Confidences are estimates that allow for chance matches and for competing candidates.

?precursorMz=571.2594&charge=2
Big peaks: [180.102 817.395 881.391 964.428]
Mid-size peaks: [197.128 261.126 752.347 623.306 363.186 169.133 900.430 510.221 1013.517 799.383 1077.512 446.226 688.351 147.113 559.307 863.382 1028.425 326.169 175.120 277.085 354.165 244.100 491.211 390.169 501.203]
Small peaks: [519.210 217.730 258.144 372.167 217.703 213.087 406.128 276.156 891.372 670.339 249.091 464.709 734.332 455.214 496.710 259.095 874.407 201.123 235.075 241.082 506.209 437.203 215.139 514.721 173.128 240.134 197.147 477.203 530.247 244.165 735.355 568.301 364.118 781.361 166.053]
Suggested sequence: LM[+15.9949]EEIM[+15.9949]SEK, 99%
Mods: oxidation on M2 and oxidation on M6; Explained intensity: 57%; Organism: Homo sapiens
Annotation:
147.113 → y1
276.156 → y2
363.186 → y3
510.221 → y4
623.306 → y5
752.347 → y6
881.391 → y7
1028.425 → y8
514.721 → y8++
261.126 → b2
390.169 → b3
519.210 → b4
258.144 → y2-H2O
446.226 → y4-CH4SO
559.307 → y5-CH4SO
688.351 → y6-CH4SO
734.332 → y6-H2O
817.395 → y7-CH4SO
863.382 → y7-H2O
964.428 → y8-CH4SO
506.209 → y8-NH3++
197.128 → b2-CH4SO
326.169 → b3-CH4SO
455.214 → b4-CH4SO
501.203 → b4-H2O
568.301 → b5-CH4SO
364.118 → internal-M[+15.9949]SE
406.128 → internal-M[+15.9949]EE
477.203 → internal-EIM[+15.9949]S

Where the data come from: Sample from Homo sapiens. Sample details: material: cells; extract: streptavidin pull-down of biotinylated proteins. The proteins were cleaved with trypsin. The measurements were made on Q Exactive HF. Processing: isotope clusters collapsed and converted to charge 1; other peaks left as measured.